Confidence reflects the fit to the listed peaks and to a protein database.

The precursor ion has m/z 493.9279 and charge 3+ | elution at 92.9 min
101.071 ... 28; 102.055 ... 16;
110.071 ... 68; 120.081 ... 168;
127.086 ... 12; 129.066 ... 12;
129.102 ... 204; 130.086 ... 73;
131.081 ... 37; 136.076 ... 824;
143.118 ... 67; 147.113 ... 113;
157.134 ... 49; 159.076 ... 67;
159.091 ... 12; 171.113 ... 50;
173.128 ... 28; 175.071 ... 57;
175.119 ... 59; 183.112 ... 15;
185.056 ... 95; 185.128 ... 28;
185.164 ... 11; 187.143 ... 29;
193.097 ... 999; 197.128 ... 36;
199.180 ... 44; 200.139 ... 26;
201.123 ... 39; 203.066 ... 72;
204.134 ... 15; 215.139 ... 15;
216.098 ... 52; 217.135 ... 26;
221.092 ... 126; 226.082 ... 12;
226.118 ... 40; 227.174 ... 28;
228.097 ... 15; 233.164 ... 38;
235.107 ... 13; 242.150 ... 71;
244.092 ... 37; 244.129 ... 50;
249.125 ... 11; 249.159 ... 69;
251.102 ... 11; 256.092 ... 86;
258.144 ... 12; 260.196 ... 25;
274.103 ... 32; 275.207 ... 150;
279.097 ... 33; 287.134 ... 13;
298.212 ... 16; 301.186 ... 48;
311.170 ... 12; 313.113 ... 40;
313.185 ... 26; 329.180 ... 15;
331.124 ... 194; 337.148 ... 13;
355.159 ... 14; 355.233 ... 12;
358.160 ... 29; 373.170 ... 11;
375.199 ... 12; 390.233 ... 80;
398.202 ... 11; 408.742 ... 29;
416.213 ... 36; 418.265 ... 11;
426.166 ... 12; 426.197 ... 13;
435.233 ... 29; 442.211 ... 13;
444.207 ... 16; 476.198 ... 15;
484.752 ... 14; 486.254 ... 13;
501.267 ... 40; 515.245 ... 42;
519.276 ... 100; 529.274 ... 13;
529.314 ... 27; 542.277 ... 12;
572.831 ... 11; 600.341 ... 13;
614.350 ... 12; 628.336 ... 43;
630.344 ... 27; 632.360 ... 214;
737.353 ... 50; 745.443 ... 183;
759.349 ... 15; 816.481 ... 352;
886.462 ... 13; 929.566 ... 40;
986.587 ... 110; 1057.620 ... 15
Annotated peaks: int AG-CO = 101.071; E immonium = 102.055; int AG = 129.066; y_1-H2O = 129.102; y_1-NH3 = 130.086; int SA-CO = 131.081; Y immonium = 136.076; int GI-CO = 143.118; y_1 = 147.113; int IA-CO = 157.134; int SA = 159.076; int GI = 171.113; int DS-CO = 175.071; int DS-H2O = 185.056; int IA = 185.128; a_2 = 193.097; int II-CO = 199.180; int DS = 203.066; int SAG = 216.098; b_2 = 221.092; int II = 227.174; int AGI = 242.150; int N(+0.98)K = 244.129; int YD-CO = 251.102; int DSA-H2O = 256.092; int DSA = 274.103; y_2 = 275.207; int YD = 279.097; int IAI = 298.212; int AGIA = 313.185; int SAGI = 329.180; int DSAG = 331.124; int EN(+0.98)K-H2O = 355.159; int GIAI = 355.233; int IEN(+0.98) = 358.160; int EN(+0.98)K = 373.170; y_3 = 390.233; y_7++ = 408.742; int IEN(+0.98)K = 486.254; y_4-H2O = 501.267; y_4 = 519.276; y_10++ = 529.314; y_11++ = 572.831; y_5-H2O = 614.350; y_12++ = 630.344; y_5 = 632.360; y_6 = 745.443; y_7 = 816.481; y_8 = 929.566; y_9 = 986.587; y_10 = 1057.620
Sequence: GYDSAGIAIIEN(+0.98)KK
ID confidence: 99%
Mass error: +0.1 ppm
Backbone bonds with an ion: 12 of 13
Residues whose order the peaks leave open: G1-Y2

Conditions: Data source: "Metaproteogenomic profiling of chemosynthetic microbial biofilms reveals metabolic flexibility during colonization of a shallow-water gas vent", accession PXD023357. Proteins extracted in Laemmli buffer with DTT, sonication, 95 °C, then urea; SDS-PAGE in-gel tryptic digest; label-free nanoLC-MS/MS on C18 with Q Exactive HF, data-dependent top-20 HCD; X!Tandem search against metagenomes. Recorded for this sample: organism: microbial mat metagenome (Epsilon- and Gammaproteobacteria); material: filamentous microbial biofilm; setting: shallow-water marine gas vent, about 3 m depth; extract: total protein, Laemmli buffer and urea, in-gel trypsin digest; method: label-free nanoLC-MS/MS, C18, Q Exactive HF, data-dependent acquisition. Proteolysis was carried out with trypsin.